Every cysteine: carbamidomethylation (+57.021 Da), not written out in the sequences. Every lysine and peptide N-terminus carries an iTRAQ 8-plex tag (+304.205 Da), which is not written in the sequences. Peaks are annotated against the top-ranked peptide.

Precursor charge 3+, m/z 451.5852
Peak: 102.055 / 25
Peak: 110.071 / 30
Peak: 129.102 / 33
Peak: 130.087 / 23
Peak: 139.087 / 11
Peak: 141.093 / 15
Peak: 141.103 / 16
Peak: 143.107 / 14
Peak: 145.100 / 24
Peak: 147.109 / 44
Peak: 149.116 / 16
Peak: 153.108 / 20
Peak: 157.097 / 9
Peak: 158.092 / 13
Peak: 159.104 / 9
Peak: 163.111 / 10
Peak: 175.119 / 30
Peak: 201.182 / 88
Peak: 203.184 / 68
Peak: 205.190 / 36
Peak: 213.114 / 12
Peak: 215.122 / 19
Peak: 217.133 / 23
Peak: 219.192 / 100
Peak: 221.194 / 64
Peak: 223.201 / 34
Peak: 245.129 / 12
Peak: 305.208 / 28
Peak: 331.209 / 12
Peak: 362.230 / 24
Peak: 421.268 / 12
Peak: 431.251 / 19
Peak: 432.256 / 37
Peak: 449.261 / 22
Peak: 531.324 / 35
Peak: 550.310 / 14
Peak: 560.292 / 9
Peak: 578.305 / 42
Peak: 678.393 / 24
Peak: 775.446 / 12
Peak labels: 578.305 = b3, 432.256 = y4, 531.324 = y5, 175.119 = y1, 102.055 = imm E, 362.230 = b1, 678.393 = y6, 449.261 = b2, 431.251 = b2-18, 550.310 = a3, 158.092 = y1-17, 421.268 = a2, 775.446 = y7, 331.209 = y3, 560.292 = b3-18
Peptide: GSEPFVTGVR (confidence 0.99)
Theoretical neutral mass: 1351.7403 Da; Mass error: -4.8 ppm; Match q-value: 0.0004; Observed mass: 1351.734 Da; Order not fixed by the main ion series: G8-V9

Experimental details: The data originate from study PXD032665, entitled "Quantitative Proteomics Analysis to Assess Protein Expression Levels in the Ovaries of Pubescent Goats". The sample was prepared from Capra hircus. Recorded for this sample: strain: Anhui white goat; material: ovary; itraq mix: prepubertal and pubertal ovaries. Protease: trypsin. Acquisition instrument: Q Exactive HF.